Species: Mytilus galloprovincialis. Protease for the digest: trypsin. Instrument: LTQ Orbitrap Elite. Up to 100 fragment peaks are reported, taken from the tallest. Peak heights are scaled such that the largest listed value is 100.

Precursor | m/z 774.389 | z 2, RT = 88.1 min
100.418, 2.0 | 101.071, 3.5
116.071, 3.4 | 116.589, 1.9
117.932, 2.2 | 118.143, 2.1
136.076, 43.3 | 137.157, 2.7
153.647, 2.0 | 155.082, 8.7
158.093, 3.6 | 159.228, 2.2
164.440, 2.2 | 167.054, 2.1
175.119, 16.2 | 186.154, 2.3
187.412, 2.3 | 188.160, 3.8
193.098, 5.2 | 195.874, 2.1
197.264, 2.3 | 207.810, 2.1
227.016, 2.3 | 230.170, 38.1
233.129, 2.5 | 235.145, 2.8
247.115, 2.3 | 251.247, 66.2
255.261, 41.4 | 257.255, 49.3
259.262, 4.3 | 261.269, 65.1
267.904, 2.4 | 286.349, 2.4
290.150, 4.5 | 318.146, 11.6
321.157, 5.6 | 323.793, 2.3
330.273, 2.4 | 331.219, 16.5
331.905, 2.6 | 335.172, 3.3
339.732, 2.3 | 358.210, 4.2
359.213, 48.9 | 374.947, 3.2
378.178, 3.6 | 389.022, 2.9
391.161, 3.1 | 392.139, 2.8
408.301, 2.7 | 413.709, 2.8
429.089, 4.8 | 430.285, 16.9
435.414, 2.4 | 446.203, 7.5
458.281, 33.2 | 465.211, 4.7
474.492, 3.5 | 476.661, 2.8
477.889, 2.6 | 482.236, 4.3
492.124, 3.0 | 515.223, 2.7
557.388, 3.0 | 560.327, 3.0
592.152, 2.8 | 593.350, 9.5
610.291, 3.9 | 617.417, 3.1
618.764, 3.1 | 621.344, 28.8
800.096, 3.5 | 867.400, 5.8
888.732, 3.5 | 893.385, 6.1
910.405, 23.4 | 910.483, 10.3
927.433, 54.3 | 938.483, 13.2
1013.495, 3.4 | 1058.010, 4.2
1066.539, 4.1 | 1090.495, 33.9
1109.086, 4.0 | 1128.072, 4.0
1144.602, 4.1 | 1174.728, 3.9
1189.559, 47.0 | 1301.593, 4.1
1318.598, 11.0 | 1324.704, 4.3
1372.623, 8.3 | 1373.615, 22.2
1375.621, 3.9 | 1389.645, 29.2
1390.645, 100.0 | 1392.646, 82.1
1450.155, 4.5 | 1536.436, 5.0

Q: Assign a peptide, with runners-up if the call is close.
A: (+229.16)-EVYPGYQSGYR (0.99)

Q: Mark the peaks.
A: 175.12 y1, 482.24 y4, 610.29 y5, 927.43 y8, 1090.50 y9, 1189.56 y10, 359.21 b1, 458.28 b2, 621.34 b3, 938.48 b6, 1066.54 b7, 158.09 y1-NH3, 321.16 y2-NH3, 378.18 y3-NH3, 465.21 y4-NH3, 910.41 y8-NH3, 331.22 a1, 430.29 a2, 593.35 a3, 910.48 a6, 318.15 internal-YPG, 446.20 internal-PGYQ, 101.07 imm. Q, 136.08 imm. Y, 230.17 intact tag

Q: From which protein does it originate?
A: RRM domain-containing protein (MGAL_10B062529, A0A8B6EXY4), residues 205 to 215.

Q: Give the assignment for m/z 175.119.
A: m/z 175.119 is labelled y1, which refers to the last residue (R), charge 1+.